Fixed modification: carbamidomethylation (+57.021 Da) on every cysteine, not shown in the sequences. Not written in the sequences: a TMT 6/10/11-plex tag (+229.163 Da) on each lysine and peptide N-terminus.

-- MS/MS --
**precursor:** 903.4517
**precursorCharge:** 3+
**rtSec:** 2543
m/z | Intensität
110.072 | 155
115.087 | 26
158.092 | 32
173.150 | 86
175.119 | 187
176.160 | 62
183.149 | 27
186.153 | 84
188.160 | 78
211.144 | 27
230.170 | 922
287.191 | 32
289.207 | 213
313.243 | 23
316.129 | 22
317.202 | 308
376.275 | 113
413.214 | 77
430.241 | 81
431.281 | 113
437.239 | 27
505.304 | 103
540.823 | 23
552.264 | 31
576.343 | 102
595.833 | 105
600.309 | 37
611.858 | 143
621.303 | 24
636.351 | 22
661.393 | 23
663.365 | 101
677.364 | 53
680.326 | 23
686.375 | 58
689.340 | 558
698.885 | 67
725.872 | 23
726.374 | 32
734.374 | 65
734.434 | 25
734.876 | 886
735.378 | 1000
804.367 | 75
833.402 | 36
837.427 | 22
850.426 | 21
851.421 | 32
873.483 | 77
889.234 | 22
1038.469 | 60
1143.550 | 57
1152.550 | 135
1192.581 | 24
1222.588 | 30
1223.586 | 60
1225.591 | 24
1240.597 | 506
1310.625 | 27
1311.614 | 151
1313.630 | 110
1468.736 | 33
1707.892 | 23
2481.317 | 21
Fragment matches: 158.092 y1-NH3, 175.119 y1, 183.149 int(PL-CO), 211.144 int(PL), 230.170 intact tag, 289.207 a1, 316.129 int(PW(diox)), 317.202 b1, 413.214 y4-NH3, 430.241 y4, 437.239 int(PPLE), 552.264 int(PPLED), 595.833 b6++, 636.351 int(KYD), 677.364 b7++, 689.340 y7, 725.872 b8-H2O++, 726.374 b8-H2O++ 13C, 734.876 b8++, 735.378 b8++ 13C, 804.367 y8, 833.402 b5, 1143.550 y11, 1222.588 y12-H2O, 1240.597 y12, 1468.736 b8
Ranking:
1. SPW(diox)SNKYDPPLEDGAMPSAR	0.85
2. something unlisted	0.15
PTMs: dioxidation on W3 | Molecular formula: C113[13C]8H184N28[15N]2O38S | Calculated mass: 2707.3318 Da | Mass error: +0.6 ppm | Intensity explained: 69% | Protein: F-actin-capping protein subunit beta (Capzb, P47757) | Position in protein: 73-92 | Neutral mass: 2707.333 Da

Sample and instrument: The sample originates from Mus musculus. Sample conditions: strain: C57BL/6 background; material: tibialis anterior muscle; health: mixed: healthy and Duchenne muscular dystrophy models; multiplexed genotypes: wild type, mdx, mdx52 (3 mice each); fraction: IEF fraction 56. Cleavage enzyme: trypsin. MS instrument: Q Exactive | fragmentation: HCD.